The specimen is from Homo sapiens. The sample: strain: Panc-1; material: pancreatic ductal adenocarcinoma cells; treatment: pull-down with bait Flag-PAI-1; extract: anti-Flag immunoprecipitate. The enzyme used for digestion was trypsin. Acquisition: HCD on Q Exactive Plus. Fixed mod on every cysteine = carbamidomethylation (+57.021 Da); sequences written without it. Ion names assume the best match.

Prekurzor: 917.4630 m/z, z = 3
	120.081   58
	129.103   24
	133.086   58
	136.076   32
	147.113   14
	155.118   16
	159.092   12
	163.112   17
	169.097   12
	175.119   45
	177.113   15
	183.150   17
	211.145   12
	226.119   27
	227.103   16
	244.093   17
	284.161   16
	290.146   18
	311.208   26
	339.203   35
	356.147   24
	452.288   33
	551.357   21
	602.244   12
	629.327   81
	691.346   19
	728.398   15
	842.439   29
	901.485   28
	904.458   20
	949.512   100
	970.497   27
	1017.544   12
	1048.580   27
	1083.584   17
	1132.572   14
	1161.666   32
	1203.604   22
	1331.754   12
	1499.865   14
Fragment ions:
120.081,imm F
136.076,imm Y
175.119,y(1)
284.161,b(2)
290.146,y(2)
356.147,int. PEE
629.327,y(5)
691.346,b(5)
728.398,y(6)
842.439,y(7)
901.485,b(7)
970.497,y(8)
1083.584,y(9)
Putative peptide: (+26.02)-EKPYFPIPEEYTFIQNVPLEDR
How sure: 35%
Neutral mass: 2749.367 Da